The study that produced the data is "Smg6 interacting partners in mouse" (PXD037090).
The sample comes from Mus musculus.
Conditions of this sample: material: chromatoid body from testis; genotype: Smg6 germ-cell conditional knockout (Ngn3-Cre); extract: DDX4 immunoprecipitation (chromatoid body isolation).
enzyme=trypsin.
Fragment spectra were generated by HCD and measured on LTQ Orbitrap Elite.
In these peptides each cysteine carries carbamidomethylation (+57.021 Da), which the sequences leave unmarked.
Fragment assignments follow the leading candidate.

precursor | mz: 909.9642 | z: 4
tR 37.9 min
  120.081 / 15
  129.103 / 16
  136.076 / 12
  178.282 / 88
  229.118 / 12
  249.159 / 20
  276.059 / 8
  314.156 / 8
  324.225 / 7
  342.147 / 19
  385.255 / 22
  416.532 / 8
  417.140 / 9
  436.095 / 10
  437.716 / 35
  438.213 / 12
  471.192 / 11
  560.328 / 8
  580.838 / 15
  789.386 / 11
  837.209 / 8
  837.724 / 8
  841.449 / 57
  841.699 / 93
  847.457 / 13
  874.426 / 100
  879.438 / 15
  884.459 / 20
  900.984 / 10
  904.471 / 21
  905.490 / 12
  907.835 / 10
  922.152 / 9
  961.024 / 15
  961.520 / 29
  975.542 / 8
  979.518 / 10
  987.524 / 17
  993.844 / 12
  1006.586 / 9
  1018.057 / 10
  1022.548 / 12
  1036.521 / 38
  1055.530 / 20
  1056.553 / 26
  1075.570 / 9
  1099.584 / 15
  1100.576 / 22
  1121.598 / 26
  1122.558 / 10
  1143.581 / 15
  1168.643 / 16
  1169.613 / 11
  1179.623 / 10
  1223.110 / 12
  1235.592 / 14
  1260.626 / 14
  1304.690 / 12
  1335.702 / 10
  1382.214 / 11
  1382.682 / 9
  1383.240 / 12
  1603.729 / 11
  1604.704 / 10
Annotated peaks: y9 = 874.426, y9 2+ = 437.716, y10 = 987.524, y11 = 1100.576, y17 2+ = 904.471, y18 2+ = 961.024, y26 3+ = 979.518, y27 3+ = 1022.548, b3 = 342.147, b4 = 471.192, b9 = 1055.530, b10 = 1168.643, b13 = 1603.729, b23 2+ = 1382.214, y1-H2O = 129.103, b21-NH3 2+ = 1260.626, a3 = 314.156, internal CCD = 436.095, y18 2+ 13C = 961.520
Candidates:
  [-17.0265]-QMVETELKLICCDILDVLDKHLIPAANTGESK (strong)
Modified residues: cyclisation to pyroglutamate on the N-terminus; Formula: C157H262N40O52S3; Theoretical neutral mass: 3635.8249 Da; Backbone bonds with an ion: 12 of 31; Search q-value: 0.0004; Protein's organism: Mus musculus; Neutral mass: 3635.828 Da; Residues whose order the peaks leave open: Q1-V3, L7-L9, C11-D13, D16-H21, P24-K32